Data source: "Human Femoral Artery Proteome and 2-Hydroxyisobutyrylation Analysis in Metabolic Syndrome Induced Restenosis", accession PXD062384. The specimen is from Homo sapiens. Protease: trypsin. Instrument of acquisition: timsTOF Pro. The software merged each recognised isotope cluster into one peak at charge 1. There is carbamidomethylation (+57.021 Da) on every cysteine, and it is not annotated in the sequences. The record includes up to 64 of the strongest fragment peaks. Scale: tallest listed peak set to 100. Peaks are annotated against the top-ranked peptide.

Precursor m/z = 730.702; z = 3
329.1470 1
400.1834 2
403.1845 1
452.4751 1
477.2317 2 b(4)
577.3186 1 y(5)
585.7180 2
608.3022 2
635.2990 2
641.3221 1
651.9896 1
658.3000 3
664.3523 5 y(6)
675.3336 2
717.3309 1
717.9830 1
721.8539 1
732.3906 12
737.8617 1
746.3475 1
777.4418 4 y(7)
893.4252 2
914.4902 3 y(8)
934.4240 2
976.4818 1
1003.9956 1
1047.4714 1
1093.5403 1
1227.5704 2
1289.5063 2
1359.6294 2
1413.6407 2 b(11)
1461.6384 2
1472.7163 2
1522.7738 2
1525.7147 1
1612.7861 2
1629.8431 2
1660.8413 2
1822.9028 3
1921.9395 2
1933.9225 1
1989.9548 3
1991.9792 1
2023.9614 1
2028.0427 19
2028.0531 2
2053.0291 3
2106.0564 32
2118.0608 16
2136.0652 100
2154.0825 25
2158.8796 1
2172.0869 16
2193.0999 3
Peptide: LAEYHAK[Hex]ATEHLSTLSEK
Match probability: 35%